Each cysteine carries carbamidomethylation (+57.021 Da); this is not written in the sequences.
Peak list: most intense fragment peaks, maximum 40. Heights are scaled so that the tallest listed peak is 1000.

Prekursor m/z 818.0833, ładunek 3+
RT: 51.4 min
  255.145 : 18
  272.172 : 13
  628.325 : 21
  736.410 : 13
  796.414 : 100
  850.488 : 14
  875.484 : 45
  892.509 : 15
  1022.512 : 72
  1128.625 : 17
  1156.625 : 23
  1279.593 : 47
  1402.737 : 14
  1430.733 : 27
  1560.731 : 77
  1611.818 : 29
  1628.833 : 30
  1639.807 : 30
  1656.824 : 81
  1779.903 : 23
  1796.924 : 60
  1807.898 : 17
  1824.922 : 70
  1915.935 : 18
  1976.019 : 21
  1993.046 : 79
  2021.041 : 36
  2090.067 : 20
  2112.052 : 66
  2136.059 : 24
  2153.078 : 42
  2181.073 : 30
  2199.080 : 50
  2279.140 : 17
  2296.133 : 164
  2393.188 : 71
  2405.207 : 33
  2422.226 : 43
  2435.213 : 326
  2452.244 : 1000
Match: RPSPVQARPPSPCPEPAPVCPR - 99%
PTMs: only the fixed ones
Formula: C105H170N34O30S2
Precursor mass error: +0.7 ppm
Share of listed intensity explained: 78%
Backbone bonds with an ion: 12 of 21
Stretches of unproven order: P4-V5, Q6-A7, P9-S11, P12-C13, P14-E15, P16-A17, P18-V19, P21-R22
Fragment assignments:
m/z 255.145: y2-NH3+
m/z 272.172: y2+
m/z 628.325: y5+
m/z 736.410: b7+
m/z 796.414: y7+
m/z 875.484: b8-NH3+
m/z 892.509: b8+
m/z 1022.512: y9+
m/z 1156.625: b11-NH3+
m/z 1279.593: y11+
m/z 1402.737: a13+
m/z 1430.733: b13+
m/z 1560.731: y14+
m/z 1628.833: a15+
m/z 1639.807: b15-NH3+
m/z 1656.824: b15+
m/z 1796.924: a17+
m/z 1807.898: b17-NH3+
m/z 1824.922: b17+
m/z 1915.935: y17+
m/z 1993.046: a19+
m/z 2021.041: b19+
m/z 2112.052: y19+
m/z 2153.078: a20+
m/z 2181.073: b20+
m/z 2199.080: y20+
m/z 2296.133: y21+
m/z 2452.244: prec+

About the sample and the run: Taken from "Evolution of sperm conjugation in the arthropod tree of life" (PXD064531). Experimental condition: organism: Cuerna striata; material: spermatostyles (pooled from several males); extract: SDS-PAGE gel slice, in-gel tryptic digest; fraction: gel slice 2. Digest: trypsin. The instrument was Orbitrap Fusion Lumos.